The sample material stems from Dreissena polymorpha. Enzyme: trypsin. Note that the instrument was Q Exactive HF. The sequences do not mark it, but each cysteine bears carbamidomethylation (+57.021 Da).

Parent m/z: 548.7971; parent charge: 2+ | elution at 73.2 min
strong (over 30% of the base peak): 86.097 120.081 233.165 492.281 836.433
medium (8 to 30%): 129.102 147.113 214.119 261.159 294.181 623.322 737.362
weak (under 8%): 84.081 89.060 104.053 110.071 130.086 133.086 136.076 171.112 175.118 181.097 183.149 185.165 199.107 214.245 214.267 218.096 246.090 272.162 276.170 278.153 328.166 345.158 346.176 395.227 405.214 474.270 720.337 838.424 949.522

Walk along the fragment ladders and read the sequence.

In neutral form, the 2+ precursor at m/z 548.7971 has a mass of 1095.580 Da.

From the C-terminus, the y series, with water plus one proton (19.018) as its origin:
y1 147.113: +128.095 = K
y2 294.181: +147.068 = F
y3 395.227: +101.046 = T
y4 492.281: +97.054 = P
y5 623.322: +131.041 = M
y6 737.362: +114.040 = N
y7 836.433: +99.071 = V
y8 949.522: +113.089 = L/I
Remaining mass between the last y ion and MH+: 147.06 = F

Reading the b ions from the N-terminus, with a proton (1.007) as the start:
b2 261.159: +260.152 = possibly F + L/I (order not shown)
b4 474.270: +213.111 = possibly G + R, or N + V (order not shown)

The spectrum is assigned to FIVNMPTFK, calculated mass 1095.579 Da. The mass differences alone cannot distinguish L from I.

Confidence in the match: near certain, 99%
Matched peaks: 147.113: y1+, 294.181: y2+, 395.227: y3+, 492.281: y4+, 623.322: y5+, 737.362: y6+, 836.433: y7+, 949.522: y8+, 261.159: b2+, 474.270: b4+, 129.102: y1-H2O+, 130.086: y1-NH3+, 276.170: y2-H2O+, 720.337: y6-NH3+, 233.165: a2+, 171.112: PT-CO internal, 181.097: PT-H2O internal, 199.107: PT internal, 214.119: VN internal, 218.096: NM-CO internal, 246.090: NM internal, 328.166: PTF-H2O internal, 345.158: VNM internal, 346.176: PTF internal, 84.081: imm. K-NH3, 86.097: imm. L/I, 104.053: imm. M, 120.081: imm. F